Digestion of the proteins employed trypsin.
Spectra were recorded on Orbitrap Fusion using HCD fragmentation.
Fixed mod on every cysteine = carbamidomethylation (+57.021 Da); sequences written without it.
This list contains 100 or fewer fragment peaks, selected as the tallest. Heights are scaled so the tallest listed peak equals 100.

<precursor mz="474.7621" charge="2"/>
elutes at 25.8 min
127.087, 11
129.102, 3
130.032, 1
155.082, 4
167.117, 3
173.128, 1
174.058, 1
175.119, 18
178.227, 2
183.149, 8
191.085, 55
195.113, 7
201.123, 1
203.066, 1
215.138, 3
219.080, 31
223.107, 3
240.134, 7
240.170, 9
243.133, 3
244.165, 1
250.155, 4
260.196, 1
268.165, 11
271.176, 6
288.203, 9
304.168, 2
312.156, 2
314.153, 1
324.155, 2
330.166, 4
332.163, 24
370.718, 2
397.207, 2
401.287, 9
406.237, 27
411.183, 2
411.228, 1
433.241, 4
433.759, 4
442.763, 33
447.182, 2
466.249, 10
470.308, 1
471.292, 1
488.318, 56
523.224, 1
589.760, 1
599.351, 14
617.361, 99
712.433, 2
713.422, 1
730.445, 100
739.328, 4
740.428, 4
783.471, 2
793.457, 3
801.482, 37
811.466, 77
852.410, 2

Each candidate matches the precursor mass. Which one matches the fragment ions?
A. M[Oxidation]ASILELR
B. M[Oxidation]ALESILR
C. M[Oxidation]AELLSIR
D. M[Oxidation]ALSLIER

Option B. How many b and y ions match? 5 for A, 9 for B, 6 for C and 6 for D.

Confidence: 99%
Marked peaks: 155.082 = b2-CH4SO; 173.128 = SI-CO internal; 175.119 = y1; 191.085 = a2; 201.123 = SI internal; 215.138 = LE-CO internal; 219.080 = b2; 243.133 = LE internal; 268.165 = b3-CH4SO; 271.176 = y2-NH3; 288.203 = y2; 304.168 = a3; 312.156 = LES-H2O internal; 314.153 = b3-H2O; 330.166 = LES internal; 332.163 = b3; 397.207 = b4-CH4SO; 401.287 = y3; 442.763 = parent-CH4SO²⁺; 466.249 = parent-NH3²⁺; 470.308 = y4-H2O; 471.292 = y4-NH3; 488.318 = y4; 599.351 = y5-H2O; 617.361 = y5; 712.433 = y6-H2O; 713.422 = y6-NH3; 730.445 = y6; 783.471 = y7-H2O; 801.482 = y7